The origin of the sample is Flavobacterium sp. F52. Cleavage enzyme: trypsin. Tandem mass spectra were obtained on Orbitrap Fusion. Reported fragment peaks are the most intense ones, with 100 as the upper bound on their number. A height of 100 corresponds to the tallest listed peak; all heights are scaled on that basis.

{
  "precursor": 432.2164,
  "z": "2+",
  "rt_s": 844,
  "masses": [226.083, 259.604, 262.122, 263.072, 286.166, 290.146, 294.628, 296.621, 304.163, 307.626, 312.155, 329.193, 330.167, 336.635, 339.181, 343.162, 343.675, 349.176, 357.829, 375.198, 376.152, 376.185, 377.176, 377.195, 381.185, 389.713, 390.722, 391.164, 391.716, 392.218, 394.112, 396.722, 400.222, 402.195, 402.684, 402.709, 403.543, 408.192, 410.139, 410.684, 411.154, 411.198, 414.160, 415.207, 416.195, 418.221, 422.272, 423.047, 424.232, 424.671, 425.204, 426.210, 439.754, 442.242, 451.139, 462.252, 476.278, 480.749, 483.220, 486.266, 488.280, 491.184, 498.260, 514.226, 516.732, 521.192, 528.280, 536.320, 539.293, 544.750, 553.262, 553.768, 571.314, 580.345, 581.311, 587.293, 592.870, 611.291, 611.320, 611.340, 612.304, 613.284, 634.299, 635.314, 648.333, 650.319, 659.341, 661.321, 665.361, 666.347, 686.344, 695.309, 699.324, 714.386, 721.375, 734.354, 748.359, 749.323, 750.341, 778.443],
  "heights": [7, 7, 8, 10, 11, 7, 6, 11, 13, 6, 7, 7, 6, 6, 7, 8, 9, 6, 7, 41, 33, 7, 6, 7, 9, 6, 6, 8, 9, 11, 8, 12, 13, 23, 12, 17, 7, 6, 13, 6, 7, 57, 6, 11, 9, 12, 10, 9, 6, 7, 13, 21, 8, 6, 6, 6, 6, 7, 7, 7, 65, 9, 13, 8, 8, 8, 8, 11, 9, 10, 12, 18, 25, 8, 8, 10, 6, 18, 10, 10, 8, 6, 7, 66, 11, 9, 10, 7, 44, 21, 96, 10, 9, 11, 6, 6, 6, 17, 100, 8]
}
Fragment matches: y(2) +ER 304.163, y(3) +A 375.198, y(4) +I 488.280, y(5) +M(ox) 635.314, y(6) +D 750.341, b(3) +IDM(ox) 376.152, y(5)-CH4SO 571.314, y(6)-CH4SO 686.344, b(3)-CH4SO 312.155
Leading candidate: IDM(ox)IAER
Probability: 99%
Lower-ranked matches: none found
Modifications: oxidation on M3
Calculated mass: 862.4219 Da
Bonds covered: 5 of 6
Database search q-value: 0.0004
Measured neutral mass: 862.418 Da